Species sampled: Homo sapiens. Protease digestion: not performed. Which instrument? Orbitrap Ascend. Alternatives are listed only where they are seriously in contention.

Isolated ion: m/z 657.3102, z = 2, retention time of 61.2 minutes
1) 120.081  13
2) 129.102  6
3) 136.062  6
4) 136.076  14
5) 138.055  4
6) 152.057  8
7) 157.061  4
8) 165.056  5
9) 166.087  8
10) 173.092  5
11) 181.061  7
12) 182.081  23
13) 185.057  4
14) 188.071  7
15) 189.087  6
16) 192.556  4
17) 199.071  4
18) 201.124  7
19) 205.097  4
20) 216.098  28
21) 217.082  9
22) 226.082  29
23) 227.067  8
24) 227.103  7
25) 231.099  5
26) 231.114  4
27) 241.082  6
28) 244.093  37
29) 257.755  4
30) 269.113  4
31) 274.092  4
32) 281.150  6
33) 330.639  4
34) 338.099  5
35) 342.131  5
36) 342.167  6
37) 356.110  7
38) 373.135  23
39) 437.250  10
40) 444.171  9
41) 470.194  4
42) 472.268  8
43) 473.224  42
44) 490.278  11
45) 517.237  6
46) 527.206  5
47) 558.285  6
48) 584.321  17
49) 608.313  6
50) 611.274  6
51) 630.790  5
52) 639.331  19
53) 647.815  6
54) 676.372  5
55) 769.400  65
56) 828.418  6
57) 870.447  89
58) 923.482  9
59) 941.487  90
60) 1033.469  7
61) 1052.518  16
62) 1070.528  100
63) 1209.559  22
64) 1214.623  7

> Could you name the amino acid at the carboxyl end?
The residue is tyrosine (Y).

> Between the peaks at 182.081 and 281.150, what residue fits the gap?
That is a gap of 99.069, so it matches valine (V) (residue mass 99.068).

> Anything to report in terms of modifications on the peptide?
The answer is no.

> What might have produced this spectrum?
1. NEEATGQFRVY (confidence 99%)

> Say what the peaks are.
- imm. F, 120.081
- imm. Y, 136.076
- int. AT, 173.092
- y1, 182.081
- a2, 216.098
- b2-18, 226.082
- b2-17, 227.067
- b2, 244.093
- y2, 281.150
- b3-17, 356.110
- b3, 373.135
- y3, 437.250
- b4, 444.171
- b9(2+), 517.237
- b5-18, 527.206
- y4, 584.321
- y6, 769.400
- y7, 870.447
- y8-18, 923.482
- y8, 941.487
- b9, 1033.469
- y9-18, 1052.518
- y9, 1070.528